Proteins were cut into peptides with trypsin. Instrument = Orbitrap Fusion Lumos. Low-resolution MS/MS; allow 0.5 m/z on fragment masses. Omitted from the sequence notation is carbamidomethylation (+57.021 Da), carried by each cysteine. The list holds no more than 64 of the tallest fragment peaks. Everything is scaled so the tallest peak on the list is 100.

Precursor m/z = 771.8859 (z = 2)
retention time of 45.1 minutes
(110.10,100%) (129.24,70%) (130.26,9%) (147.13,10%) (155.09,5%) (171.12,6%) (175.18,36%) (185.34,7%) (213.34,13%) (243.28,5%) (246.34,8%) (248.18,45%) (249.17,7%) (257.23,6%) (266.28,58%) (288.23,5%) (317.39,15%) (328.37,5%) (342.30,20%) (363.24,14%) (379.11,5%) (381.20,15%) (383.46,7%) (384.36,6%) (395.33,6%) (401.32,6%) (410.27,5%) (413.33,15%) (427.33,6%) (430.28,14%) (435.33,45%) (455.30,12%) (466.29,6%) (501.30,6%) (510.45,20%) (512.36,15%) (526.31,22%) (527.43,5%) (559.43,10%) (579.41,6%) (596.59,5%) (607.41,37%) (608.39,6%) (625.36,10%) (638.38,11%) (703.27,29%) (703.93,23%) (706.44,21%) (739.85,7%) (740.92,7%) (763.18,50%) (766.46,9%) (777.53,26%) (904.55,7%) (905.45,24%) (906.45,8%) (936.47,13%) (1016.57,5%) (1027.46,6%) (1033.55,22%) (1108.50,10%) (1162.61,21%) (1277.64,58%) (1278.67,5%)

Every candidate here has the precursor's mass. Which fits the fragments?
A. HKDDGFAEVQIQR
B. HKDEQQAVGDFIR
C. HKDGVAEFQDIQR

Result: B, HKDEQQAVGDFIR. Matched b and y ions per candidate: 6 for A, 19 for B and 7 for C.

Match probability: 0.99
Annotation: 175.18 (y1+), 248.18 (b2-H2O+), 266.28 (b2+), 288.23 (y2+), 363.24 (b3-H2O+), 381.20 (b3+), 435.33 (y3+), 510.45 (b4+), 607.41 (y5+), 608.39 (y5+ iso1), 638.38 (b5+), 703.27 (y12++), 706.44 (y6+), 763.18 (precursor-H2O++), 766.46 (b6+), 777.53 (y7+), 905.45 (y8+), 906.45 (y8+ iso1), 936.47 (b8+), 1016.57 (y9-NH3+), 1033.55 (y9+), 1108.50 (b10+), 1162.61 (y10+), 1277.64 (y11+), 1278.67 (y11+ iso1)